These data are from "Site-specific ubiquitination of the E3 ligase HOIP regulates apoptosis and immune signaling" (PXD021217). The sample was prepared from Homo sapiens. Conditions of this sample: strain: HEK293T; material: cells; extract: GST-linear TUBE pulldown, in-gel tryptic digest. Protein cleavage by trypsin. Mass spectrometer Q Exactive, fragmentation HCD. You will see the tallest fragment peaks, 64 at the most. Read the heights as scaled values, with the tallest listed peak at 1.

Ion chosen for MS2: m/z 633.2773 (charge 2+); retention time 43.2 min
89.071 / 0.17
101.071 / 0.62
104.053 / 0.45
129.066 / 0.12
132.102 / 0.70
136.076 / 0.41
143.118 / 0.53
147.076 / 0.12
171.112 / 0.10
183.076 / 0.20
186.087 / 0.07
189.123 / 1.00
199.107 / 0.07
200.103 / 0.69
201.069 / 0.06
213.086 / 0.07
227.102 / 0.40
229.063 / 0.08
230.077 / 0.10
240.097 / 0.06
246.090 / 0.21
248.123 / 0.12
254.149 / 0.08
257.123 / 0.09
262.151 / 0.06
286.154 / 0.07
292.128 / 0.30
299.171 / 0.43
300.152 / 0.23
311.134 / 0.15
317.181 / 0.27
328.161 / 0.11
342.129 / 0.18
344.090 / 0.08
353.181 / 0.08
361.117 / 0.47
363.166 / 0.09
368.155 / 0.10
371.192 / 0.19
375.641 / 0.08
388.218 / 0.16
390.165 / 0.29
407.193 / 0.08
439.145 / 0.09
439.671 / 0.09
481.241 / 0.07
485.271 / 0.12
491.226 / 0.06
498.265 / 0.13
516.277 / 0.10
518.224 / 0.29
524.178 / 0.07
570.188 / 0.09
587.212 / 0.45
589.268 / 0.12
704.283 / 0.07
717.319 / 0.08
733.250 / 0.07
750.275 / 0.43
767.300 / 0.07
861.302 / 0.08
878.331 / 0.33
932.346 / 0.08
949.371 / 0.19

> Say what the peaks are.
| m/z | ion |
|---|---|
| 132.102 | y1 |
| 189.123 | y2 |
| 317.181 | y3 |
| 388.218 | y4 |
| 516.277 | y5 |
| 246.090 | b2 |
| 361.117 | b3 |
| 587.212 | b5 |
| 750.275 | b6 |
| 878.331 | b7 |
| 949.371 | b8 |
| 171.112 | y2-H2O |
| 299.171 | y3-H2O |
| 300.152 | y3-NH3 |
| 371.192 | y4-NH3 |
| 229.063 | b2-NH3 |
| 344.090 | b3-NH3 |
| 570.188 | b5-NH3 |
| 733.250 | b6-NH3 |
| 861.302 | b7-NH3 |
| 932.346 | b8-NH3 |
| 186.087 | internal QG |
| 199.107 | internal PE-CO |
| 200.103 | internal QA |
| 213.086 | internal DP |
| 227.102 | internal PE |
| 230.077 | internal ND |
| 257.123 | internal AQG |
| 292.128 | internal YQ |
| 328.161 | internal QAQ |
| 342.129 | internal DPE |
| 363.166 | internal YQA |
| 390.165 | internal PEY |
| 491.226 | internal YQAQ |
| 518.224 | internal PEYQ |
| 717.319 | internal PEYQAQ |
| 101.071 | Imm-Q |
| 104.053 | Imm-M |
| 136.076 | Imm-Y |

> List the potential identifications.
MNDPEYQAQGL - very high, 99%